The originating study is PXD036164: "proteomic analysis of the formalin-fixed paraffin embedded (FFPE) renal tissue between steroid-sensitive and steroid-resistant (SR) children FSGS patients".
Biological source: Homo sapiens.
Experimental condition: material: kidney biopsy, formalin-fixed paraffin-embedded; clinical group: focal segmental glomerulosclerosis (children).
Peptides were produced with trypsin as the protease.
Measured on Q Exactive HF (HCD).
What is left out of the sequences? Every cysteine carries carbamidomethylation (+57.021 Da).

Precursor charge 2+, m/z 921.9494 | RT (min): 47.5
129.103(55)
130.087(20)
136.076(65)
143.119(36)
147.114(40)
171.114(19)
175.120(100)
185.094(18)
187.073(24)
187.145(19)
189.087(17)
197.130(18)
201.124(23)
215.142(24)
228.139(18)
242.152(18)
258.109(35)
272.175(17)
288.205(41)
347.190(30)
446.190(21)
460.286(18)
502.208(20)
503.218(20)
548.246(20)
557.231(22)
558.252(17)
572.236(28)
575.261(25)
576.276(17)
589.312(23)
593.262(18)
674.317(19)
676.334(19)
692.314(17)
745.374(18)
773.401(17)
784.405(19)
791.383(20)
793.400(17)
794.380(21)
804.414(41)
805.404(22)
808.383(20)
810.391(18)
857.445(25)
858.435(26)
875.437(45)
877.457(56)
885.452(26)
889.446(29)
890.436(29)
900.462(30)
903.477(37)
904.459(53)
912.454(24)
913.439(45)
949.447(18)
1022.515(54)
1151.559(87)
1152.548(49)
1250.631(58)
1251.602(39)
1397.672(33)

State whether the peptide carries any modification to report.
Yep: deamidation on Q8.

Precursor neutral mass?
1841.884 Da, i.e. (m/z − 1.00728) × 2.

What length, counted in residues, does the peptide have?
17 residues.

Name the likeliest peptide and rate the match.
STGEAFVQ(+0.98)FASQEIAEK - 99%

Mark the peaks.
129.103 [y1-H2O], 130.087 [y1-NH3], 147.114 [y1], 189.087 [b2], 258.109 [internal-GEA], 347.190 [y3], 446.190 [b5], 576.276 [y10^2+], 589.312 [y5], 593.262 [b6], 674.317 [b7-H2O], 692.314 [b7], 804.414 [y7], 857.445 [y8-H2O], 858.435 [y8-NH3], 875.437 [y8], 913.439 [precursor-NH3^2+], 1022.515 [y9], 1151.559 [y10], 1250.631 [y11], 1397.672 [y12]

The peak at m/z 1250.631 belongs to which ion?
The m/z 1250.631 peak is y11, meaning the last 11 residues (VQFASQEIAEK), charge 1+.